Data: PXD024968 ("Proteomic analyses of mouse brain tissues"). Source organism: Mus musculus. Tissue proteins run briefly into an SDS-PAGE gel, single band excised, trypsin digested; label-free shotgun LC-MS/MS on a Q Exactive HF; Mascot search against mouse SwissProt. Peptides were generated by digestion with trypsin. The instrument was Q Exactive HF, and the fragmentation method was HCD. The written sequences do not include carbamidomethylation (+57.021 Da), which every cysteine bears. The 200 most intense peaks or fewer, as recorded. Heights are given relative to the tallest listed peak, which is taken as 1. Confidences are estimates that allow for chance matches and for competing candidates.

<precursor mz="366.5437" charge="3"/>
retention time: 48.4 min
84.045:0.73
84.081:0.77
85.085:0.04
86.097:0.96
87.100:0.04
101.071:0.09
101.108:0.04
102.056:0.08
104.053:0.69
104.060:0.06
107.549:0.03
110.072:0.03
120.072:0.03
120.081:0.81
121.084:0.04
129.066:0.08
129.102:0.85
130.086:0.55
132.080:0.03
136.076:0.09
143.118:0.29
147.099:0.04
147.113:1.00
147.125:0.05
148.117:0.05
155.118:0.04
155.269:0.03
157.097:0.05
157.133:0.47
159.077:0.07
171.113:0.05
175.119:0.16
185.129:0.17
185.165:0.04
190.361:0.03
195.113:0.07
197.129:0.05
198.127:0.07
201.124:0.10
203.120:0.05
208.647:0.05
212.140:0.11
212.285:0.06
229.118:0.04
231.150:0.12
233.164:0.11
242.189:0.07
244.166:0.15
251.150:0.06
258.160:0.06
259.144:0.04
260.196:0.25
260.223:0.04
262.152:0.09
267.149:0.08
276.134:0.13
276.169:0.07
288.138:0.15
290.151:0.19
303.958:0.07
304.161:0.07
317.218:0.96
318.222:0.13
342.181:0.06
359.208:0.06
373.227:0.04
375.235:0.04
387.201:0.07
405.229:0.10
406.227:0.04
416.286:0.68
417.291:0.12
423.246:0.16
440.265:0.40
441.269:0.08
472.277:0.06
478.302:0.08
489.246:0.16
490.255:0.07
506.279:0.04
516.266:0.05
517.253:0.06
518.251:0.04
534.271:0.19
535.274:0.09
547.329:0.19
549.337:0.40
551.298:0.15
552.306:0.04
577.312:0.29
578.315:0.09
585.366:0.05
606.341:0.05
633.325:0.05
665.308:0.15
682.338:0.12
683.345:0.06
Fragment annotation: imm(Q-NH3) 84.05, imm(K-NH3) 84.08, imm(K-NH3) iso1 85.09, imm(L/I) 86.10, imm(L/I) iso1 87.10, imm(Q) 101.07, a1 101.11, imm(M) 104.05, imm(F) 120.08, imm(F) iso1 121.08, y1-H2O 129.10, y1-NH3 130.09, internal GL-CO 143.12, y1 147.11, y1 iso1 148.12, internal VG 157.10, internal GL 171.11, b3-H2O^2 203.12, y4^2 208.65, b2-H2O 258.16, b2-NH3 259.14, y2 260.20, b4-H2O^2 267.15, internal FQ 276.13, b2 276.17, internal MVG 288.14, y3 317.22, y3 iso1 318.22, b3-H2O 405.23, y4 416.29, y4 iso1 417.29, b4-NH3 534.27, b4-NH3 iso1 535.27, y5 547.33, b4 551.30, b4 iso1 552.31, b5-NH3 665.31, b5 682.34, b5 iso1 683.35
Call: KFFQMVGLK
Probability correct: 99%
Lower-ranked matches: none found
Modifications: none
Formula: C53H84N12O11S
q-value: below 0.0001
Order taken from the database: K1-F2, F3-Q4